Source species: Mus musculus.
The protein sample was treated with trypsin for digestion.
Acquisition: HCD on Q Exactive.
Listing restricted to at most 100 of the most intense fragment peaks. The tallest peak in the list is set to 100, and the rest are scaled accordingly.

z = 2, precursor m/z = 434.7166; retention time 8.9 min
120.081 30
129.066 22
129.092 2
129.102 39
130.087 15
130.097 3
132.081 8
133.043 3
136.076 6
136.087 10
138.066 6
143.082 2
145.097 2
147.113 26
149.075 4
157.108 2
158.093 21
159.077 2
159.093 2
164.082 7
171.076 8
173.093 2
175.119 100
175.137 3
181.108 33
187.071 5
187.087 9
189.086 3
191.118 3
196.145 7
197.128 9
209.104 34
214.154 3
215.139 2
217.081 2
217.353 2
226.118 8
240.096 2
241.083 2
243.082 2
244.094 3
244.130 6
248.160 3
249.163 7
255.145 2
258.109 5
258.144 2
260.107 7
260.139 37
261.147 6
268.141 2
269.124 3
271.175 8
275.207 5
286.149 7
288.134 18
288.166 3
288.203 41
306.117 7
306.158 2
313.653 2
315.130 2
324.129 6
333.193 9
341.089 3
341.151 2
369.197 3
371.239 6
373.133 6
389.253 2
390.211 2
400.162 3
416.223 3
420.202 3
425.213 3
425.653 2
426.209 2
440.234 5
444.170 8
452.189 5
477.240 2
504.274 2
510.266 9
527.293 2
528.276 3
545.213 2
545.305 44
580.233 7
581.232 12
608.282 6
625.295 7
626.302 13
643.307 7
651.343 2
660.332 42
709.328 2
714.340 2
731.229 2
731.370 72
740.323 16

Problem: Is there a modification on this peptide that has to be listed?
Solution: Modifications to report: none.

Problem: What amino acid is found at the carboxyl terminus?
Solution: Arginine, R.

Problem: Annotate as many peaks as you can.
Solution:
- 175.119: y1
- 288.203: y2
- 545.305: y4
- 660.332: y5
- 731.370: y6
- 209.104: b2
- 324.129: b3
- 452.189: b4
- 581.232: b5
- 157.108: y1-H2O
- 158.093: y1-NH3
- 271.175: y2-NH3
- 527.293: y4-H2O
- 528.276: y4-NH3
- 643.307: y5-NH3
- 714.340: y6-NH3
- 306.117: b3-H2O
- 181.108: a2
- 426.209: precursor-NH3 2+
- 159.077: internal AD-CO
- 187.071: internal AD
- 240.096: internal QE-H2O
- 244.094: internal DQ
- 258.109: internal QE
- 315.130: internal ADQ
- 373.133: internal DQE
- 444.170: internal ADQE

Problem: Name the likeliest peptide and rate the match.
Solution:
1) HADQEIR (firm)
Another precursor seems to contribute: C(cam)TMSQSR [z=2] - y3 390.211, y4 477.240, y5 608.282, y6 709.328